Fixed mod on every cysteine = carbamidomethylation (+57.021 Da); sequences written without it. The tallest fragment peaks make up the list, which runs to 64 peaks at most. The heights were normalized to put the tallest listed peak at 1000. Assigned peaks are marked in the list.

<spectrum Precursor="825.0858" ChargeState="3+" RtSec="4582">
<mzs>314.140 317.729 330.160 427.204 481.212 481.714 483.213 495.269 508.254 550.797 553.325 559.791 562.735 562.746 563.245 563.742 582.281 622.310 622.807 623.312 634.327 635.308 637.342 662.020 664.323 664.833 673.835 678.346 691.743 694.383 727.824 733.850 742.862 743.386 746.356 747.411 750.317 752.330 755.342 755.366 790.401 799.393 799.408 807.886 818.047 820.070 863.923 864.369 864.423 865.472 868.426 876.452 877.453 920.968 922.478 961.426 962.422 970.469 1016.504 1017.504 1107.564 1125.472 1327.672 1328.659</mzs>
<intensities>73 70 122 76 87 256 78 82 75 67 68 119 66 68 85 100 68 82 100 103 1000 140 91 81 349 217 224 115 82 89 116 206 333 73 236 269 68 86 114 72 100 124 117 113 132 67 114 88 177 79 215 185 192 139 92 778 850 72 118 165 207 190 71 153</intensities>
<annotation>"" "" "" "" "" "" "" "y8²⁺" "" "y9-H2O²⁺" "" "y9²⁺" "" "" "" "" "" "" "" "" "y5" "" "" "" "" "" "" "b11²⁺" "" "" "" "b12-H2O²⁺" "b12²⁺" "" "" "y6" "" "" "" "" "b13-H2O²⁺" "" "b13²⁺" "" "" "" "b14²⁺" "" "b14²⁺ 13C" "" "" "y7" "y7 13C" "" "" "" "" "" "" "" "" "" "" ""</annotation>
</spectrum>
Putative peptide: FILTQLHQDMQELEIPQAYR - 90%
Mods: none | Theoretical neutral mass: 2472.2471 Da | Explained intensity: 30% | Cleavages seen: 5 of 19 | From protein: PAN2-PAN3 deadenylation complex catalytic subunit PAN2 (PAN2, Q504Q3) | Protein positions: 619-638 | Neutral mass: 2472.236 Da | Residues the ladder does not order: F1-Q11, P16-R20

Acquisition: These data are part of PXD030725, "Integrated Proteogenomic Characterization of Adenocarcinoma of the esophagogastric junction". Origin (species): Homo sapiens. Recorded for this sample: material: esophagogastric junction tissue. The sample was digested using trypsin. Run on autoflex.